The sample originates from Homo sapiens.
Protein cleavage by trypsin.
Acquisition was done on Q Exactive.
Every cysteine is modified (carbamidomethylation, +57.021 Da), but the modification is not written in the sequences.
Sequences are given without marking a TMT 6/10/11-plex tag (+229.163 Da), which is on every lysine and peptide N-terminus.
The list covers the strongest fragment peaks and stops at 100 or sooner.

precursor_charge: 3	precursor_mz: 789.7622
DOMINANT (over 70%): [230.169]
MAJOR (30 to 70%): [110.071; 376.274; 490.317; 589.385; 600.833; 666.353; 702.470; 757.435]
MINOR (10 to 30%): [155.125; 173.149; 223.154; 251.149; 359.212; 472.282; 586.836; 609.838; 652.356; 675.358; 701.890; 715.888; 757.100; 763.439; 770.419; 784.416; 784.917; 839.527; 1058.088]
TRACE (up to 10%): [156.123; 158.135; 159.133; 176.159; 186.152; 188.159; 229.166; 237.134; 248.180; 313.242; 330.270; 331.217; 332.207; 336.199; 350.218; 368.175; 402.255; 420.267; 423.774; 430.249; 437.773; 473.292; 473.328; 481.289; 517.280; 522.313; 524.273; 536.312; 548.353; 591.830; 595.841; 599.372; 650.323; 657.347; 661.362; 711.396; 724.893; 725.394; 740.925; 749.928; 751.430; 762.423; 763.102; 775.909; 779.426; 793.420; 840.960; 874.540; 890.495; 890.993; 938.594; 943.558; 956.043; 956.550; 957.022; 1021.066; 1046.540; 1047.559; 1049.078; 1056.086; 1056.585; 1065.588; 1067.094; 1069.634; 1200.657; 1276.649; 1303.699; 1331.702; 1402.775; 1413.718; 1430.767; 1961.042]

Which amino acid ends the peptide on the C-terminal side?
Lysine [K].

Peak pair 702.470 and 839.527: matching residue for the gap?
A difference of 137.057 is observed; it matches histidine (H), residue mass 137.059.

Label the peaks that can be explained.
110.07 is imm. H | 223.15 is internal HL-CO | 230.17 is intact tag | 237.13 is internal VH | 251.15 is internal HL | 331.22 is a1 | 350.22 is internal VHL | 359.21 is b1 | 368.18 is internal MVH | 376.27 is y1 | 402.26 is a2 | 420.27 is y5++ | 430.25 is b2 | 437.77 is b4++ | 472.28 is b5-H3PO4++ | 473.29 is y2-NH3 | 490.32 is y2 | 517.28 is b3 | 536.31 is b6-H3PO4++ | 589.39 is y3 | 600.83 is b7-H3PO4++ | 666.35 is b8-H3PO4++ | 702.47 is y4 | 715.89 is b9-H3PO4++ | 757.10 is precursor-H3PO4+++ | 757.44 is precursor-H3PO4+++ M+1 | 784.42 is b10-H3PO4++ | 784.92 is b10-H3PO4++ M+1 | 839.53 is y5 | 840.96 is b11-H3PO4++ | 874.54 is b4 | 890.50 is b12-H3PO4++ | 890.99 is b12-H3PO4++ M+1 | 938.59 is y6 | 943.56 is b5-H3PO4 | 956.04 is y13-H3PO4++ | 956.55 is y13-H3PO4++ M+1 | 1069.63 is y7 | 1200.66 is b7-H3PO4 | 1331.70 is b8-H3PO4 | 1430.77 is b9-H3PO4

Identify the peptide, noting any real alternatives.
EASKS(+79.97)QEMVHLVNK
Reliability: 99%

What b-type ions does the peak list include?
b1, b2, b3 and b4.

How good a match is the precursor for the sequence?
The error is +0.4 ppm, given a calculated m/z of 789.7619.

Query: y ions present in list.
y1, y2, y3, y4, y5, y6 and y7.